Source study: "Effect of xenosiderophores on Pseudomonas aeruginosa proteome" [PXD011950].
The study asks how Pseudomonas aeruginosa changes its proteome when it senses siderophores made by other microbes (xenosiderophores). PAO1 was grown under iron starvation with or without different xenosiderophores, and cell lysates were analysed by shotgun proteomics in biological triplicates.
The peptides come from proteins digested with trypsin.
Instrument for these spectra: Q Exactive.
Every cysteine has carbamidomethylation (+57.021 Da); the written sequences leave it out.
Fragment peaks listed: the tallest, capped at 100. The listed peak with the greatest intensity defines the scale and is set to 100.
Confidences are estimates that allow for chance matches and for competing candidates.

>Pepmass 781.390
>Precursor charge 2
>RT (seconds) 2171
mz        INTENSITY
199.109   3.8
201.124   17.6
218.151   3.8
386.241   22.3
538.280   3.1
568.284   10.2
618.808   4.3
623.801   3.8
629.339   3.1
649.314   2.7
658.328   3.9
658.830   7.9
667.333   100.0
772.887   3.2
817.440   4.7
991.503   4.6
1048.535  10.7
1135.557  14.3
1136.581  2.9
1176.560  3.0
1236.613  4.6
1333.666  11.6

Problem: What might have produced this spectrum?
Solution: DLPTSGSSSSKEPAAK
Conf.: 0.99
Runners-up: none

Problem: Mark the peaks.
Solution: internal-PT = 199.109, a2 = 201.124, y2 = 218.151, y4 = 386.241, y12^2 = 568.284, y13^2 = 618.808, y14-18^2 = 658.328, y14-17^2 = 658.830, y14^2 = 667.333, p-17^2 = 772.887, y8 = 817.440, y10 = 991.503, y11 = 1048.535, y12 = 1135.557, b12 = 1176.560, y13 = 1236.613, y14 = 1333.666

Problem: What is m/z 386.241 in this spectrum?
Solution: What appears at m/z 386.241 is y4, namely the last 4 residues (PAAK), charge 1+.

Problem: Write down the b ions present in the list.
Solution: b12.

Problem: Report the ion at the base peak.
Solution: The peak at m/z 667.333 is the ion y14^2, which here means the last 14 residues (PTSGSSSSKEPAAK), charge 2+.